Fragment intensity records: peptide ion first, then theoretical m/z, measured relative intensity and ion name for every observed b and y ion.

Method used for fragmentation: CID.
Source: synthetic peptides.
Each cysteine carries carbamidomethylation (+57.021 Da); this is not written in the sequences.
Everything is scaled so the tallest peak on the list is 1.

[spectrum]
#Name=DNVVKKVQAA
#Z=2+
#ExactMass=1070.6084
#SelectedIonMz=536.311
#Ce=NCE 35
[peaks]
161.092;0.02(y2) 230.077;0.51(b2) 289.151;0.02(y3) 322.708;0.04(y6++) 329.146;0.43(b3)
342.706;0.01(b6++) 372.242;0.04(y7++) 388.219;0.03(y4) 392.240;0.02(b7++) 421.777;0.29(y8++)
428.214;0.12(b4) 456.269;0.09(b8++) 478.798;1.00(y9++) 491.788;0.08(b9++) 516.314;0.29(y5)
556.309;0.07(b5) 644.409;0.52(y6) 684.404;0.12(b6) 743.477;0.67(y7) 783.472;0.12(b7)
842.546;0.09(y8) 911.531;0.05(b8)

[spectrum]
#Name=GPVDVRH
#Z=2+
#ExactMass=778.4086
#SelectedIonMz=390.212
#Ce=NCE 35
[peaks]
155.081;0.24(b2) 156.077;0.24(y1) 254.150;0.16(b3) 263.640;0.01(y4++) 312.178;0.29(y2)
312.677;0.21(b6++) 361.701;0.23(y6++) 369.177;0.74(b4) 411.246;0.37(y3) 468.245;0.05(b5)
526.273;1.00(y4) 624.346;0.37(b6) 625.342;0.38(y5)

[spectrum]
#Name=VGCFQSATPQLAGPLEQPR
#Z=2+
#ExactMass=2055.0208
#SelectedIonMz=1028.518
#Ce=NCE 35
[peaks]
400.230;0.05(y3) 529.273;0.03(y4) 592.255;0.04(b5) 679.287;0.01(b6) 732.894;0.02(y14++)
739.410;0.14(y6) 750.324;0.05(b7) 796.431;0.51(y7) 851.372;0.11(b8) 867.468;0.23(y8)
870.457;0.02(y16++) 948.424;0.02(b9) 950.473;0.02(y17++) 978.983;0.02(y18++) 980.552;0.08(y9)
1076.483;0.03(b10) 1108.611;0.02(y10) 1189.567;0.09(b11) 1205.664;1.00(y11) 1260.604;0.19(b12)
1306.711;0.28(y12) 1317.626;0.06(b13) 1377.749;0.09(y13) 1464.781;0.12(y14) 1527.762;0.02(b15)
1592.839;0.02(y15) 1656.805;0.05(b16) 1784.864;0.05(b17)